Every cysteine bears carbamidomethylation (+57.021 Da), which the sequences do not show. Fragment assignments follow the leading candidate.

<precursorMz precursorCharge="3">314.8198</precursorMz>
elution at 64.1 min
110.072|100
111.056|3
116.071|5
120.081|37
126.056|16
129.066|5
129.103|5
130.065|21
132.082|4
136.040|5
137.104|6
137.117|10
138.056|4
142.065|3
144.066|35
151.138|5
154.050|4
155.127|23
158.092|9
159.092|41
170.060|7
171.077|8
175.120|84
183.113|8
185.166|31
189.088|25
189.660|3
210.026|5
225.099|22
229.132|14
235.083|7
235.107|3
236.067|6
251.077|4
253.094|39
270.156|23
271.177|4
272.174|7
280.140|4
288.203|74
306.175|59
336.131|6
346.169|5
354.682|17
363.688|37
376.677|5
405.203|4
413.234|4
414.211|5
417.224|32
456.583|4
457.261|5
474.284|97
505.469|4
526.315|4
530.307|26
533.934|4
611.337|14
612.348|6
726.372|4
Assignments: 175.12 -> y1 +R | 288.20 -> y2 +L | 474.28 -> y3 +W | 611.34 -> y4 +H | 306.18 -> y4²⁺ | 726.37 -> y5 +D | 363.69 -> y5²⁺ | 414.21 -> y6²⁺ +T | 235.08 -> b4²⁺ | 158.09 -> y1-NH3 | 271.18 -> y2-NH3 | 457.26 -> y3-NH3 | 229.13 -> y3-NH3²⁺ | 354.68 -> y5-H2O²⁺ | 405.20 -> y6-H2O²⁺ | 189.09 -> a2 | 225.10 -> int DH-CO | 253.09 -> int DH | 110.07 -> imm(H) | 159.09 -> imm(W)
Best hit: DTDHWLR (0.99)
Mods: none | Monoisotopic mass: 941.4355 Da | Matched intensity: 62% | From protein: Ephrin type-A receptor 1 (EPHA1, P21709) | Residues: 76-82 | Protein's organism: Homo sapiens | Neutral mass: 941.438 Da

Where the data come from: Species sampled: Homo sapiens. Conditions of this sample: material: cultured cells; method: SILAC triplex (light, medium, heavy), Q Exactive HCD DDA; mixed cell types: embryonic stem cells, embryonic stem cell-derived MSC, bone marrow-derived MSC; extract: cytosolic protein fraction; fraction: 4. Protein digestion was performed with trypsin. Fragmentation was done with HCD.